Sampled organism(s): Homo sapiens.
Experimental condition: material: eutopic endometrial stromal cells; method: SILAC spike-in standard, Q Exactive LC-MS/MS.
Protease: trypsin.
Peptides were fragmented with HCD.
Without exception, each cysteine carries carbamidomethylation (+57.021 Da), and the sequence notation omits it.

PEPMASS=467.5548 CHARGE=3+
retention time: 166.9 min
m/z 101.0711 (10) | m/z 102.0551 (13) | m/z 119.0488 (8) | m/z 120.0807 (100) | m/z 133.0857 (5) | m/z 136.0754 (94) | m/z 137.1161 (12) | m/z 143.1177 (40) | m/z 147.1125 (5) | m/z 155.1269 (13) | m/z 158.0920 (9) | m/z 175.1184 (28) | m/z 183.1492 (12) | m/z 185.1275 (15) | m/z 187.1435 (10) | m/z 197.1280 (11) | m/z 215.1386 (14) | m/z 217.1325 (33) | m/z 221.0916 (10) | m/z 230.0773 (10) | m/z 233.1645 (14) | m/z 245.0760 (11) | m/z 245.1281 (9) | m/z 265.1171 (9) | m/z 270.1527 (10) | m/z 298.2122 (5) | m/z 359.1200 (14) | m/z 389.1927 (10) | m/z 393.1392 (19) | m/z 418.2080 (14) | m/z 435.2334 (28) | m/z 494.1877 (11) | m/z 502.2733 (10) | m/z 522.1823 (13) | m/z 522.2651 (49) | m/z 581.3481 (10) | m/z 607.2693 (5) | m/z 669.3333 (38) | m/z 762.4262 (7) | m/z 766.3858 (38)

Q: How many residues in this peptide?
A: The peptide is 12 residues long.

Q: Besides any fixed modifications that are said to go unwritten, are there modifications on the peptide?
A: No, nothing to report.

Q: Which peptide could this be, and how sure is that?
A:
* YGGDEIPFSPYR	99%

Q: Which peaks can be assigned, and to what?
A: 175.1184 [y1 +R] | 435.2334 [y3 +PY] | 522.2651 [y4 +S] | 669.3333 [y5 +F] | 766.3858 [y6 +P] | 221.0916 [b2 +YG] | 393.1392 [b4 +GD] | 522.1823 [b5 +E] | 158.0920 [y1-NH3] | 418.2080 [y3-NH3] | 494.1877 [a5] | 217.1325 [int PF-CO] | 230.0773 [int GGD] | 245.0760 [int DE] | 245.1281 [int PF] | 359.1200 [int GGDE] | 102.0551 [imm(E)] | 120.0807 [imm(F)] | 136.0754 [imm(Y)]

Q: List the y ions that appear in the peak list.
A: y1, y3, y4, y5 and y6.